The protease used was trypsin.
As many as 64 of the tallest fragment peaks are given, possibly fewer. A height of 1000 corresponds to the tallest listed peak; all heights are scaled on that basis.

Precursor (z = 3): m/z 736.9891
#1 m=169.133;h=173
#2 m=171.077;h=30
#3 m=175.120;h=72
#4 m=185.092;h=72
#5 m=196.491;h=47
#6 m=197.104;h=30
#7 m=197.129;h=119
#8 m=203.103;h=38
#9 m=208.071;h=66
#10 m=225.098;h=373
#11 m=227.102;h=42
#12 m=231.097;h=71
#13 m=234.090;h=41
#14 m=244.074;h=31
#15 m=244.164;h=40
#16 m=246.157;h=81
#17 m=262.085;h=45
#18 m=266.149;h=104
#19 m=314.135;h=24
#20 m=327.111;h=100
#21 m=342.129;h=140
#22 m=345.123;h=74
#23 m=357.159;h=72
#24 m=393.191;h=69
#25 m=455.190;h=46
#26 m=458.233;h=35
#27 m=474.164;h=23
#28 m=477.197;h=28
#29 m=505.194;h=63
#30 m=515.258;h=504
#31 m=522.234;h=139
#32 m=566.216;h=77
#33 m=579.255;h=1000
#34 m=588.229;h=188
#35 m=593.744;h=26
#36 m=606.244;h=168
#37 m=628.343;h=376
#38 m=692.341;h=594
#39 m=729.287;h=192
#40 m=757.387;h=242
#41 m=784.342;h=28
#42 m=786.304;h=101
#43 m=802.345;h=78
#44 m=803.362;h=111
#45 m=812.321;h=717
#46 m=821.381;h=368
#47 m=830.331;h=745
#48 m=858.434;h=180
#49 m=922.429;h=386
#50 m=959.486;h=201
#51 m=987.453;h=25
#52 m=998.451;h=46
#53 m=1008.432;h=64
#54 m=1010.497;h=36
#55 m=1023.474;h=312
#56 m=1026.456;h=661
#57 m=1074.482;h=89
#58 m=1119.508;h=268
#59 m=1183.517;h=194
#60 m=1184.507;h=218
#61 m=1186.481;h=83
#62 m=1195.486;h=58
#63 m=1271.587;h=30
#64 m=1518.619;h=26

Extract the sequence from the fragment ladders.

The neutral mass of the precursor (m/z 736.9891, 3+) is 2207.945 Da.

In the y series, reading runs from the C-terminus and begins at water plus a proton (19.018):
y1 175.120: +156.102 = R
y2 246.157: +71.037 = A
y3 393.191: +147.034 = M(+15.99)
y4 522.234: +129.043 = E
y5 579.255: +57.021 = G
y6 692.341: +113.086 = L/I
y7 821.381: +129.040 = E
y8 922.429: +101.048 = T
y9 1023.474: +101.045 = T
y10 1183.517: +160.043 = C(+57.02)
Gap between the last y ion and the whole peptide (MH+): 1025.44 = an open gap

b series from the N-terminal end, starting value H+ (1.007):
b2 225.098: +224.091 = a gap that may be H + S (this step gives no order)
b 566.216: +341.118 = an open gap
b 729.287: +163.071 = Y
b 830.331: +101.044 = T
b 1026.456: +196.125 = a gap that may be P + V (this step gives no order)
b 1186.481: +160.025 = C(+57.02)

These singly charged ions give only part of the sequence: (224.091 Da)(341.118 Da)YT(196.125 Da)C(cam)TTELGEM(ox)AR. L = Leu or Ile.

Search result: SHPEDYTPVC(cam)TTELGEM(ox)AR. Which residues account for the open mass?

224.091: SH, 224.091 by calculation
341.118: PED, 341.122 by calculation
196.125: PV, 196.121 by calculation
The whole peptide comes to 2207.946 Da, against 2207.945 measured.

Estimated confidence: secure, 99%
Explained peaks:
| m/z | ion |
|---|---|
| 169.13 | internal PV-CO |
| 175.12 | y1 |
| 185.09 | internal TT-H2O |
| 197.10 | a2 |
| 197.13 | internal PV |
| 203.10 | internal TT |
| 225.10 | b2 |
| 227.10 | internal PE |
| 231.10 | internal TE |
| 234.09 | internal C(cam)T-CO |
| 244.07 | internal C(cam)T-H2O |
| 246.16 | y2 |
| 262.09 | internal C(cam)T |
| 342.13 | internal PED |
| 357.16 | internal PVC(cam) |
| 393.19 | y3 |
| 455.19 | b8-H2O(2+) |
| 458.23 | y4-CH4SO |
| 477.20 | internal DYTP |
| 505.19 | internal PEDY |
| 515.26 | y5-CH4SO |
| 522.23 | y4 |
| 566.22 | b5 |
| 579.26 | y5 |
| 593.74 | b10(2+) |
| 606.24 | internal PEDYT |
| 628.34 | y6-CH4SO |
| 692.34 | y6 |
| 729.29 | b6 |
| 757.39 | y7-CH4SO |
| 812.32 | b7-H2O |
| 821.38 | y7 |
| 830.33 | b7 |
| 858.43 | y8-CH4SO |
| 922.43 | y8 |
| 998.45 | a9 |
| 1023.47 | y9 |
| 1026.46 | b9 |
| 1119.51 | y10-CH4SO |
| 1183.52 | y10 |
| 1186.48 | b10 |